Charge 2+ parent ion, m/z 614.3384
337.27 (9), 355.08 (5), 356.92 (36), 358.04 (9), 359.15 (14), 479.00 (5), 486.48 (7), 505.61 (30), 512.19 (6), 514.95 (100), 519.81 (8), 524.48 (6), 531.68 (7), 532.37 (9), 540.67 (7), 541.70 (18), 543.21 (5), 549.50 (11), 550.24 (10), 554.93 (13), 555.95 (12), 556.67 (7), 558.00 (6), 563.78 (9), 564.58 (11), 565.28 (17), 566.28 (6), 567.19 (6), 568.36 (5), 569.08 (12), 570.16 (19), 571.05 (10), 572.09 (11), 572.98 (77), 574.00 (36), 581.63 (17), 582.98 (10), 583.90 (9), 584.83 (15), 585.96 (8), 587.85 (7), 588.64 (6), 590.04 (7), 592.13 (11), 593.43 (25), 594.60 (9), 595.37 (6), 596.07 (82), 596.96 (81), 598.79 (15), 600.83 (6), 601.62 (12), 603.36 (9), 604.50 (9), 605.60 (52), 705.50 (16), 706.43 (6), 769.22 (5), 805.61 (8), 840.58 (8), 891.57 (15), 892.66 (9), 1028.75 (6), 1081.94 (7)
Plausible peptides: {"AQHSVSTEKIK": "90%"}
PTMs: none; Precursor mass error: +0.3 ppm; Matched intensity: 21%; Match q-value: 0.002; Residues the ladder does not order: A1-Q2, S4-V5, S6-E8, K9-K11
Peak labels: 514.95 (y_9++), 605.60 (precursor-H2O++), 705.50 (y_6), 891.57 (y_8), 337.27 (b_3), 892.66 (y_8 13C), 840.58 (b_8), 1028.75 (y_9), 706.43 (y_6 13C)

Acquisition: The sample is from Mus musculus. The protease used was trypsin. The fragmentation method was CID, and the measurements were made on LTQ Orbitrap Elite. Expect fragment mass errors of up to 0.5 m/z.